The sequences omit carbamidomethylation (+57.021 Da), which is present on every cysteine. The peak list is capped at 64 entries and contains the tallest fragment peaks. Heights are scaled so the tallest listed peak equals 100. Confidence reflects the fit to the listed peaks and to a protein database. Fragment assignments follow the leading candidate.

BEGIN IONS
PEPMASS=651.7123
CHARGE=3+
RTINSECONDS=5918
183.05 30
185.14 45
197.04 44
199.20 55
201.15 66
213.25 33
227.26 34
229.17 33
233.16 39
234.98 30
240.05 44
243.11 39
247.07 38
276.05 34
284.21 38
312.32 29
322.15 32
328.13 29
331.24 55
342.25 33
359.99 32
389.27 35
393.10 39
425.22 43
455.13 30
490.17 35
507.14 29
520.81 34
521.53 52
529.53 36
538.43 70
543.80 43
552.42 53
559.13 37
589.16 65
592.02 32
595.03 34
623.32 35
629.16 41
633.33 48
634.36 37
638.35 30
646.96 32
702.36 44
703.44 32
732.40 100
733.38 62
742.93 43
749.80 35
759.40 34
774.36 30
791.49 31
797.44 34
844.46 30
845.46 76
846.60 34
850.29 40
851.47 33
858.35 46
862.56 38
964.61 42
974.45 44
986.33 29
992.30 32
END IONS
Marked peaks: nothing assigned
Putative peptide: none found
Neutral mass: 1952.115 Da

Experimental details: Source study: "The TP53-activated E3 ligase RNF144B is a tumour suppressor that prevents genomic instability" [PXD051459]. The sample under study is from Mus musculus. Conditions of this sample: material: oncogene-expressing (E1A, HRas G12V) mouse embryonic fibroblasts; genotype: Rnf144b knockdown (shRNA); medium: DMEM with 10% FBS. Protease used: trypsin. Spectra were recorded on Orbitrap Eclipse using HCD fragmentation. Fragment masses are of low resolution, good to about 0.5 m/z.